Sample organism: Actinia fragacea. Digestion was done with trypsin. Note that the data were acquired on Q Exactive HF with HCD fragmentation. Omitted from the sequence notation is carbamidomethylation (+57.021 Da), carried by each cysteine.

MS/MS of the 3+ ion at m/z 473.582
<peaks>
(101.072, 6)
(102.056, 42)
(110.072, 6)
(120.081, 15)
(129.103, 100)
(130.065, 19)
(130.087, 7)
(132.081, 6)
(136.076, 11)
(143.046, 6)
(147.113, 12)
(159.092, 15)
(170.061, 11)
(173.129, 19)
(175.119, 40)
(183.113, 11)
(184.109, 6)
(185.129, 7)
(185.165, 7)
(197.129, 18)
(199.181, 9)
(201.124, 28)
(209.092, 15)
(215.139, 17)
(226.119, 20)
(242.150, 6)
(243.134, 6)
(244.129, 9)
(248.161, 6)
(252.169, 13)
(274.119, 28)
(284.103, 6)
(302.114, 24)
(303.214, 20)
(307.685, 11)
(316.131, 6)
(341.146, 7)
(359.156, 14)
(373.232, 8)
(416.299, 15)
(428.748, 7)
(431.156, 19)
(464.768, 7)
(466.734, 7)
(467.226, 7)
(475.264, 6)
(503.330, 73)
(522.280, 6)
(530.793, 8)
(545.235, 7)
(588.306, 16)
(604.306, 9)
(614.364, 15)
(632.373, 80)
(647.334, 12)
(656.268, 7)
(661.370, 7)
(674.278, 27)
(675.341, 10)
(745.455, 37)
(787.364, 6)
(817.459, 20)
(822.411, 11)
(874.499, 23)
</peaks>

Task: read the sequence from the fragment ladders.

With m/z 473.582 and charge 3+, the precursor has a neutral mass of 1417.724 Da.

From the C-terminus, the y series, with water plus one proton (19.018) as its origin:
y1 175.119: +156.101 = R
y2 303.214: +128.095 = K
y3 416.299: +113.085 = L/I
y4 503.330: +87.031 = S
y5 632.373: +129.043 = E
y6 745.455: +113.082 = L/I
y7 874.499: +129.044 = E
Beyond the last y ion, up to the whole peptide (MH+): 544.23 = an unread stretch

b series from the N-terminal end, starting value H+ (1.007):
b2 244.129: +243.122 = possibly D + K, or R + S
b3 359.156: +115.027 = D
b4 545.235: +186.079 = W
b5 674.278: +129.043 = E
b6 787.364: +113.086 = L/I

These singly charged ions give only part of the sequence: [243.122]DWELESLKR. Leu and Ile weigh the same, so both are written L.

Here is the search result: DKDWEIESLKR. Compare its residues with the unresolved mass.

243.122 = DK (calculated 243.122)
The whole peptide comes to 1417.720 Da, against 1417.724 measured.

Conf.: high, 99%
Annotated peaks: 175.12 y1, 303.21 y2, 416.30 y3, 503.33 y4, 252.17 y4(2+), 632.37 y5, 745.46 y6, 373.23 y6(2+), 874.50 y7, 530.79 y8(2+), 588.31 y9(2+), 244.13 b2, 359.16 b3, 545.24 b4, 674.28 b5, 787.36 b6, 614.36 y5-H2O, 307.69 y5-H2O(2+), 428.75 y7-H2O(2+), 522.28 y8-NH3(2+), 226.12 b2-H2O, 341.15 b3-H2O, 656.27 b5-H2O, 173.13 int. SL-CO, 183.11 int. SL-H2O, 201.12 int. SL, 215.14 int. EI-CO, 243.13 int. EI, 274.12 int. DW-CO, 302.11 int. DW, 316.13 int. WE, 431.16 int. DWE, 102.06 immonium E, 159.09 immonium W